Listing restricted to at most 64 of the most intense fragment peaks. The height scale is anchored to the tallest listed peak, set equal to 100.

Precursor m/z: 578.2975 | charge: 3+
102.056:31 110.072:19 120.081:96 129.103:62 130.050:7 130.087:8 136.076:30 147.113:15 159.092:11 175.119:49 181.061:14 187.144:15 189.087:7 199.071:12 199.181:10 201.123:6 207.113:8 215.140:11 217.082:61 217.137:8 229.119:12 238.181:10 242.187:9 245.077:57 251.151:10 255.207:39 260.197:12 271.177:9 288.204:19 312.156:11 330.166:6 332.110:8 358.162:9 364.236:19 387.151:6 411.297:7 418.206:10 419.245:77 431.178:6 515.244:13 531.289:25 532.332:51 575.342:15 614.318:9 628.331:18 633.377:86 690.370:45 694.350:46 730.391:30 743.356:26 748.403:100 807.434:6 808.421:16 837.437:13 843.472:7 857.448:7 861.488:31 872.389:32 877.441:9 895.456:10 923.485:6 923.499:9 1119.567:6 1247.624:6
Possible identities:
1. DELKQEELDTLMLR (firm)
Molecular formula: C73H125N19O27S
Monoisotopic mass: 1731.8713 Da
Explained intensity: 52%
Cleavages seen: 12 of 13
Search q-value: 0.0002
Protein's organism: Trypanosoma brucei
Residues whose order the peaks leave open: D1-E2
Fragment assignments:
102.056 31 Imm-E
110.072 19 ?
120.081 96 ?
129.103 62 ?
130.050 7 ?
130.087 8 ?
136.076 30 ?
147.113 15 ?
159.092 11 ?
175.119 49 y1
181.061 14 ?
187.144 15 int. TL-CO
189.087 7 ?
199.071 12 ?
199.181 10 ?
201.123 6 int. LD-CO
207.113 8 ?
215.140 11 int. TL
217.082 61 a2
217.137 8 ?
229.119 12 int. LD
238.181 10 ?
242.187 9 int. LK
245.077 57 b2
251.151 10 ?
255.207 39 ?
260.197 12 ?
271.177 9 y2-NH3
288.204 19 y2
312.156 11 ?
330.166 6 a3
332.110 8 ?
358.162 9 b3
364.236 19 ?
387.151 6 int. QEE
411.297 7 ?
418.206 10 ?
419.245 77 y3
431.178 6 ?
515.244 13 int. KQEE
531.289 25 ?
532.332 51 y4
575.342 15 ?
614.318 9 b5
628.331 18 ?
633.377 86 y5
690.370 45 ?
694.350 46 ?
730.391 30 y6-H2O
743.356 26 b6
748.403 100 y6
807.434 6 ?
808.421 16 ?
837.437 13 ?
843.472 7 y7-H2O
857.448 7 ?
861.488 31 y7
872.389 32 ?
877.441 9 ?
895.456 10 ?
923.485 6 ?
923.499 9 ?
1119.567 6 y9
1247.624 6 y10

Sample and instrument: Organism of origin: Trypanosoma brucei. The sample: material: cells; time: bloodstream form. Peptides were produced with trypsin as the protease. Instrument | Q Exactive. Multiply charged fragments may be listed at their singly charged m/z, since the data were charge-deconvoluted.